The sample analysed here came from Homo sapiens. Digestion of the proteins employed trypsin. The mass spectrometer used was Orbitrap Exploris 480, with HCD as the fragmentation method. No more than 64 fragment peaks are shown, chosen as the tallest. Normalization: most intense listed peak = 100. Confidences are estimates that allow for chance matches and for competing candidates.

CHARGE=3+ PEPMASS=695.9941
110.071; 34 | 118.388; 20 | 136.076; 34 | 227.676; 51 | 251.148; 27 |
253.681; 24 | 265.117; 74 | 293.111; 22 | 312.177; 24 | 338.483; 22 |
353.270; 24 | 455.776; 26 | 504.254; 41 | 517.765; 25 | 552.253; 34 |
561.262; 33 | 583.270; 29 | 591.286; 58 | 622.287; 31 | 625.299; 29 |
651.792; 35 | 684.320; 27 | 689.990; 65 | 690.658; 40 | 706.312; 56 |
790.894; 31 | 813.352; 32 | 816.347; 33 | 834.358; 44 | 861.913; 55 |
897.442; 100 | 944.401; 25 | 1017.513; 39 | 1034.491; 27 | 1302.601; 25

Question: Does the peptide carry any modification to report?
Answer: Modifications to report: none.

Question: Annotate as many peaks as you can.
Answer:
504.254 → y5
591.286 → y6
706.312 → y7
834.358 → y8
1034.491 → y10
583.270 → y11^2
1302.601 → y12
651.792 → y12^2
861.913 → y16^2
897.442 → y17^2
293.111 → b2
816.347 → y8-18
561.262 → b10-18^2
265.117 → a2
689.990 → precursor-18^3
110.071 → imm(H)
136.076 → imm(Y)

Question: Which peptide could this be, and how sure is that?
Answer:
* EYAGLLHHMSLQDSGGQSR [0.99]

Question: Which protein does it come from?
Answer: Tyrosine-protein kinase Fes/Fps (FES, P07332), residues 43 to 61.